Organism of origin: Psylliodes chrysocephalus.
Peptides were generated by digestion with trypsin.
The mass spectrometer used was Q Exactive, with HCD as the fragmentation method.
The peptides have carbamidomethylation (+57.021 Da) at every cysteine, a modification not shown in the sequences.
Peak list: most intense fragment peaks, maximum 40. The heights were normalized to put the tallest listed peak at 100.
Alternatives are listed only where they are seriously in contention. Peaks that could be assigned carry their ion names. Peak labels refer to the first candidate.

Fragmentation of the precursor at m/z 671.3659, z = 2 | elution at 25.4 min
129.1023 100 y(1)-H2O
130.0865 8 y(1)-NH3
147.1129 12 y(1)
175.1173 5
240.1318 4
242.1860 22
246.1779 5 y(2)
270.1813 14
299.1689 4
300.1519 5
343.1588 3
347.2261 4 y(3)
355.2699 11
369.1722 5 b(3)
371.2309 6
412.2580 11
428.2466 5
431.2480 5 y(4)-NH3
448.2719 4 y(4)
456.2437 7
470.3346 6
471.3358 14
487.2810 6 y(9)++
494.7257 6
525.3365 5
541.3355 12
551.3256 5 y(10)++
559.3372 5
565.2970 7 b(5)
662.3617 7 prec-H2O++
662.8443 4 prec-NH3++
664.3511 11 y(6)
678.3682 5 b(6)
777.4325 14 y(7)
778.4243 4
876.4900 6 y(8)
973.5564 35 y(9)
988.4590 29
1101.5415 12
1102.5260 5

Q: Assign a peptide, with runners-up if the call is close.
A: (pyro)-QEKPVLSETTVK, high

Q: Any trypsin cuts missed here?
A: The peptide contains none.